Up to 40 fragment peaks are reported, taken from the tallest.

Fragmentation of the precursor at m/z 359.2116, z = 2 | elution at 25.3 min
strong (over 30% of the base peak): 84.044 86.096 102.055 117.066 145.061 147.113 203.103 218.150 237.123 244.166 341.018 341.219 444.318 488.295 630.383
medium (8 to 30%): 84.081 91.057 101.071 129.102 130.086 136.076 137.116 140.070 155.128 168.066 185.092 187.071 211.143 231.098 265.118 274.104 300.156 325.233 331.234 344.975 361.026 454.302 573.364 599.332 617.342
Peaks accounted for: {"147.113": "y1 +K", "218.150": "y2 +A", "331.234": "y3 +L", "444.318": "y4 +L", "573.364": "y5 +E", "630.383": "y6 +G", "145.061": "b2 +SG", "274.104": "b3 +E", "129.102": "y1-18", "130.086": "y1-17", "117.066": "a2", "300.156": "internal-GEL", "84.044": "immonium E-18", "84.081": "immonium K-17", "86.096": "immonium L/I", "102.055": "immonium E"}
Candidate peptides: {"SGELLAK": 0.99}
Formula: C31H56N8O11 | Protein match: COP9 signalosome complex subunit 3 (COPS3, Q9UNS2) | Residues: 31-37 | Species: Homo sapiens

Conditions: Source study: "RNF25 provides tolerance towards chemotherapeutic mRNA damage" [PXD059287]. Source species: Homo sapiens. The enzyme used for digestion was trypsin. MS/MS on Q Exactive Plus, fragmentation by HCD.